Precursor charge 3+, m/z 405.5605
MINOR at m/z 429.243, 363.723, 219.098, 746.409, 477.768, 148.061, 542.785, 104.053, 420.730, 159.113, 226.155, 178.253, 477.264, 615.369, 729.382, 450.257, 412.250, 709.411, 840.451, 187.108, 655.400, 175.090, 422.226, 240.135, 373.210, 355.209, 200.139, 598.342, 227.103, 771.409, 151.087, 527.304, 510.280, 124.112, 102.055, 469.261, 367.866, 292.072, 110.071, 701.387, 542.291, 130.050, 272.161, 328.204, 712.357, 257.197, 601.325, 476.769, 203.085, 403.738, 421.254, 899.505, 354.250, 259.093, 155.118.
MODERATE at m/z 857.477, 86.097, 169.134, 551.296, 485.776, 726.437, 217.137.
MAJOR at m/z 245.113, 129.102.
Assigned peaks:
mz,ion
148.06,y1 +E
245.11,y2 +P
373.21,y3 +K
187.11,y3++
771.41,y6 +RNQ
899.51,y7 +K
450.26,y7++
551.30,y9++ +MA
367.87,y9+++
130.05,y1-H2O
227.10,y2-H2O
476.77,y8-H2O++
542.29,y9-H2O++
542.79,y9-NH3++
217.14,a2
175.09,MA-CO internal
200.14,AK internal
203.09,MA internal
226.16,KP internal
527.30,KRNQ internal
86.10,immonium L/I
102.06,immonium E
104.05,immonium M
Putative peptide: IMAKRNQKPE (prob. 99%)
Modified residues: none
Elemental formula: C51H91N17O15S
Calculated mass: 1213.6601 Da
Mass error: -0.4 ppm
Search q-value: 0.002
Organism: Homo sapiens
Neutral mass: 1213.660 Da
Order taken from the database: M2-A3, R5-Q7

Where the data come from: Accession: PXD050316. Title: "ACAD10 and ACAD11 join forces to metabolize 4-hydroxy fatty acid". The sample derives from Homo sapiens. HA/SBP-tagged ACAD10 affinity-purified from HepG2 lysate with anti-HA or streptavidin beads; S-Trap digestion with trypsin/LysC; nano-LC reversed-phase C18 gradient; Orbitrap Fusion Lumos DDA with HCD, Orbitrap MS1/MS2; Proteome Discoverer Sequest search. The sample: material: cell lysate affinity pull-down; extract: anti-HA pull-down. Spectra were acquired by HCD fragmentation; the instrument was Orbitrap Fusion Lumos.